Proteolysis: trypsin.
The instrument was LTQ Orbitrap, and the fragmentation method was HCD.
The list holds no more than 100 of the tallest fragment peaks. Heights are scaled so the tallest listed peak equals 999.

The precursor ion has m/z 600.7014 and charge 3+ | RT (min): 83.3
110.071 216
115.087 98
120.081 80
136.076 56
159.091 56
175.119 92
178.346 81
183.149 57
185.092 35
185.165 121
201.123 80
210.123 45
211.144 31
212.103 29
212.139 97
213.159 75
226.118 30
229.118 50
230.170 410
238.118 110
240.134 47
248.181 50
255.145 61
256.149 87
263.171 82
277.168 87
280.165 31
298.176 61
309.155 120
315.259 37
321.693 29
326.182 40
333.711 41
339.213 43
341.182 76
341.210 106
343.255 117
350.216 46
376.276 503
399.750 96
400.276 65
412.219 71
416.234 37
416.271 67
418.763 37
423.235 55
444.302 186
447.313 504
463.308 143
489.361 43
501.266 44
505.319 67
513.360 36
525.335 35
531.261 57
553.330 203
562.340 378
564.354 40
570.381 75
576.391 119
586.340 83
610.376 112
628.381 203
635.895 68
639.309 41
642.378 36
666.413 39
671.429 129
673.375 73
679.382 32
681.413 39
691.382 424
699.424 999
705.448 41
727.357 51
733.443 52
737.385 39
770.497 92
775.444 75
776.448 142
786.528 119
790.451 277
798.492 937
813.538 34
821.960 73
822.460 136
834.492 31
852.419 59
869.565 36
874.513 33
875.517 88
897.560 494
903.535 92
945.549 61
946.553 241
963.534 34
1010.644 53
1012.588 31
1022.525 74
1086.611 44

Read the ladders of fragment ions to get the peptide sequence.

A neutral mass of 1799.082 Da follows from the precursor at m/z 600.7014 with charge 3+.

y series, reading in from the C-terminus, initial value water plus a proton (19.018):
y1 376.276: +357.258 = K(+229.16)
y2 447.313: +71.037 = A
y3 562.340: +115.027 = D
y4 691.382: +129.042 = E
y5 790.451: +99.069 = V
y6 903.535: +113.084 = L/I
End of the y ladder to MH+: 896.55 = an unread stretch

Stepping through the b ions from the N-terminus, beginning from a proton (1.007):
b1 343.255: +342.248 = L/I with the terminal +229.16
b2 444.302: +101.047 = T
b4 628.381: +184.079 = a gap, perhaps P + S
b5 699.424: +71.043 = A
b6 798.492: +99.068 = V
b7 897.560: +99.068 = V
b8 1010.644: +113.084 = L/I

Sequence with mass gaps: [TMT6plex]-LT{184.079}AVVLVEDAK[TMT6plex]. L stands for leucine or isoleucine, which have the same mass.

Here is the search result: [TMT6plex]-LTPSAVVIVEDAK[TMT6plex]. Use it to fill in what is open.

184.079: PS, 184.085 by calculation
The peptide's calculated mass is 1799.081 Da.

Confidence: 99%
Peak labels: 185.092 [internal-PS], 185.165 [internal-VI-CO], 201.123 [internal-VE-CO], 213.159 [internal-VI], 229.118 [internal-VE], 230.170 [cleaved tag], 315.259 [a1], 343.255 [b1], 376.276 [y1], 444.302 [b2], 447.313 [y2], 513.360 [a3], 562.340 [y3], 610.376 [b4-H2O], 628.381 [b4], 671.429 [a5], 673.375 [y4-H2O], 681.413 [b5-H2O], 691.382 [y4], 699.424 [b5], 770.497 [a6], 790.451 [y5], 798.492 [b6], 869.565 [a7], 897.560 [b7], 903.535 [y6], 1010.644 [b8]